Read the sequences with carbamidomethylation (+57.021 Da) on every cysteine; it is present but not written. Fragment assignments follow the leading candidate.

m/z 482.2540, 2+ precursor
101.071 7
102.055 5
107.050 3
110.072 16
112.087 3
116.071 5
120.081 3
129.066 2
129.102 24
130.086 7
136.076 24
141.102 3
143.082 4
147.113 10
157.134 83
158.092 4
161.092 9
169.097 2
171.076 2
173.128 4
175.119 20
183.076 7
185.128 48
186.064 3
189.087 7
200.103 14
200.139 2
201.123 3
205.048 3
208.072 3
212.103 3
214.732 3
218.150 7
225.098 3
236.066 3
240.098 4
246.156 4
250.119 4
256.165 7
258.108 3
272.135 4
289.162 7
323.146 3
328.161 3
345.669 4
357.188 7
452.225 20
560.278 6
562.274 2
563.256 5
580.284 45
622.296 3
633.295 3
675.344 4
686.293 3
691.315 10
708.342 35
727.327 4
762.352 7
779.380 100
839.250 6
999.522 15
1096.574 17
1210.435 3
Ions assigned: 101.071 -> immonium Q, 112.087 -> immonium R-NH3, 136.076 -> immonium Y, 157.134 -> a2, 158.092 -> y1-NH3, 175.119 -> y1, 185.128 -> b2, 200.103 -> internal AQ, 256.165 -> b3, 272.135 -> y2-NH3, 289.162 -> y2, 328.161 -> internal AQQ, 452.225 -> y3, 562.274 -> y4-H2O, 563.256 -> y4-NH3, 580.284 -> y4, 675.344 -> b6, 691.315 -> y5-NH3, 708.342 -> y5, 762.352 -> y6-NH3, 779.380 -> y6
Peptide: ALAQQYNR - 99%
Mods: none; Monoisotopic mass: 962.4934 Da; Share of listed intensity explained: 66%; Backbone bonds with an ion: 6 of 7; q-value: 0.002; Observed mass: 962.493 Da; Residues whose order the peaks leave open: A1-L2

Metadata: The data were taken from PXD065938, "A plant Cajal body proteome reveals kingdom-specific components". The sample was taken from Nicotiana benthamiana. Experimental condition: material: leaf; extract: streptavidin-enriched biotinylated proteins; treatment: biotin labelling; method: Q Exactive HF, top7; pooled peak list. The protease here was trypsin. The software merged each recognised isotope cluster into one peak at charge 1.